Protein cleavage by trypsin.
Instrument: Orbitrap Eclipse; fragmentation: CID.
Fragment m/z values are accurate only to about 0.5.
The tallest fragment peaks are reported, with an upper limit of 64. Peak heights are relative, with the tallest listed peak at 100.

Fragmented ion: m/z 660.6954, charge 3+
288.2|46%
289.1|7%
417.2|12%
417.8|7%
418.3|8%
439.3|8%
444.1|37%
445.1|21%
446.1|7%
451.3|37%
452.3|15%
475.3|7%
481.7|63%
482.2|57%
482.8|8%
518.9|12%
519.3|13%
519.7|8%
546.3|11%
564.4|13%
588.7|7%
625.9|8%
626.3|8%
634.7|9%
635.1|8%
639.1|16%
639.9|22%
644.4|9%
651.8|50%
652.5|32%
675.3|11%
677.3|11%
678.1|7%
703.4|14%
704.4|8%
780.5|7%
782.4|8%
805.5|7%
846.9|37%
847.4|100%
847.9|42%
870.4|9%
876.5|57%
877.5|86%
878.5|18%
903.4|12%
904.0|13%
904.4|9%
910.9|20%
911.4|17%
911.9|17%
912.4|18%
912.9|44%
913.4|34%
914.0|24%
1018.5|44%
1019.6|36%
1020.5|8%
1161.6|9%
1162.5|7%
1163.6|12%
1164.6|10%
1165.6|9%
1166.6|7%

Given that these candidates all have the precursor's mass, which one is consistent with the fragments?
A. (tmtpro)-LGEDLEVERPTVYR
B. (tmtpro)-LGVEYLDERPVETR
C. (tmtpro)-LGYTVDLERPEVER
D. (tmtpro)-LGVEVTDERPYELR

Choice D ((tmtpro)-LGVEVTDERPYELR). Looking at matched b and y ions, we get 5 for A, 6 for B, 4 for C and 13 for D.

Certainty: very strong, 99%
Assignments:
- 288.2: y2
- 417.2: y3
- 475.3: b2
- 481.7: y7²⁺
- 546.3: a3
- 652.5: b9²⁺
- 677.3: y5
- 703.4: b4
- 704.4: b4+i
- 847.4: b12²⁺
- 904.0: b13²⁺
- 1018.5: b7
- 1019.6: b7+i
- 1161.6: y9-NH3
- 1162.5: y9-NH3+i